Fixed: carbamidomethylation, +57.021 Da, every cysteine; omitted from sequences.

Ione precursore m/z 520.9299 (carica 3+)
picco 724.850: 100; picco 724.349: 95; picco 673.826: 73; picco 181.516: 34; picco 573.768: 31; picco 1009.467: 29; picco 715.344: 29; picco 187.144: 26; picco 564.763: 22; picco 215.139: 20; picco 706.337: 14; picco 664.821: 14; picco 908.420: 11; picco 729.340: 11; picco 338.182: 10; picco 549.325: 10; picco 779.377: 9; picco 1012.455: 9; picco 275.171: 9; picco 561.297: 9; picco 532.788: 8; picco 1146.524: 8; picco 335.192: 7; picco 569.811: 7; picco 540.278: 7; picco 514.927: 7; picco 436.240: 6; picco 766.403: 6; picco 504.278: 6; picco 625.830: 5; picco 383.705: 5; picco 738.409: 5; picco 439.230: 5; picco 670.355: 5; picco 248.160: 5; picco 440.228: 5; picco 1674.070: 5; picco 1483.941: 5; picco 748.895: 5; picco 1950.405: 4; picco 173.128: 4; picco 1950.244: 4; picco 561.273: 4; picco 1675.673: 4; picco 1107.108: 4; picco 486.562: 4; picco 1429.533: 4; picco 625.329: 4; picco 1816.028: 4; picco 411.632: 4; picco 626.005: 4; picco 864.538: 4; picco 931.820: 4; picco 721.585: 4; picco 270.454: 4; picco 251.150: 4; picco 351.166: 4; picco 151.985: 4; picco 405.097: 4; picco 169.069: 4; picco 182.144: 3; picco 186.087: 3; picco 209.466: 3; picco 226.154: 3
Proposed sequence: ITSLHTEDDLTSTK - 99%
Monoisotopic mass: 1559.7679 Da | Mass error: -0.0 ppm | Share of listed intensity explained: 69% | Cleavages seen: 10 of 13 | Protein: Dynein heavy chain (CHLRE_01g021950v5, A0A2K3E6A9) | Neutral mass: 1559.768 Da
Fragment matches:
picco 724.850: 100 y_13(2+) isotope; picco 724.349: 95 y_13(2+); picco 673.826: 73 y_12(2+); picco 181.516: 34 n/a; picco 573.768: 31 y_10(2+); picco 1009.467: 29 y_9; picco 715.344: 29 y_13-H2O(2+); picco 187.144: 26 a_2; picco 564.763: 22 y_10-H2O(2+); picco 215.139: 20 b_2; picco 706.337: 14 n/a; picco 664.821: 14 y_12-H2O(2+); picco 908.420: 11 y_8; picco 729.340: 11 n/a; picco 338.182: 10 int(SLH); picco 549.325: 10 y_5; picco 779.377: 9 y_7; picco 1012.455: 9 b_9; picco 275.171: 9 n/a; picco 561.297: 9 n/a; picco 532.788: 8 n/a; picco 1146.524: 8 y_10; picco 335.192: 7 y_3; picco 569.811: 7 n/a; picco 540.278: 7 n/a; picco 514.927: 7 parent-H2O(3+); picco 436.240: 6 y_4; picco 766.403: 6 n/a; picco 504.278: 6 n/a; picco 625.830: 5 n/a; picco 383.705: 5 n/a; picco 738.409: 5 n/a; picco 439.230: 5 int(TSLH); picco 670.355: 5 n/a; picco 248.160: 5 y_2; picco 440.228: 5 n/a; picco 1674.070: 5 n/a; picco 1483.941: 5 n/a; picco 748.895: 5 n/a; picco 1950.405: 4 n/a; picco 173.128: 4 n/a; picco 1950.244: 4 n/a; picco 561.273: 4 n/a; picco 1675.673: 4 n/a; picco 1107.108: 4 n/a; picco 486.562: 4 n/a; picco 1429.533: 4 n/a; picco 625.329: 4 n/a; picco 1816.028: 4 n/a; picco 411.632: 4 n/a; picco 626.005: 4 n/a; picco 864.538: 4 n/a; picco 931.820: 4 n/a; picco 721.585: 4 n/a; picco 270.454: 4 n/a; picco 251.150: 4 int(LH); picco 351.166: 4 n/a; picco 151.985: 4 n/a; picco 405.097: 4 n/a; picco 169.069: 4 n/a; picco 182.144: 3 n/a; picco 186.087: 3 n/a; picco 209.466: 3 n/a; picco 226.154: 3 n/a

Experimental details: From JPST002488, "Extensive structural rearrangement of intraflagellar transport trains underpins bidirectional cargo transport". The sample was prepared from Chlamydomonas reinhardtii. Recorded for this sample: strain: CC-4422 (dhc1b-3, mt+); genotype: dhc1b-3 temperature-sensitive dynein-2 heavy chain mutant; material: cilia; treatment: 34 °C for 10 hours, in situ DSSO cross-linking; medium: Tris-acetate-phosphate (TAP); extract: DSSO cross-linked peptides, size exclusion chromatography fraction; fraction: SEC C4. Proteins were proteolysed with trypsin. MS used: Orbitrap Eclipse.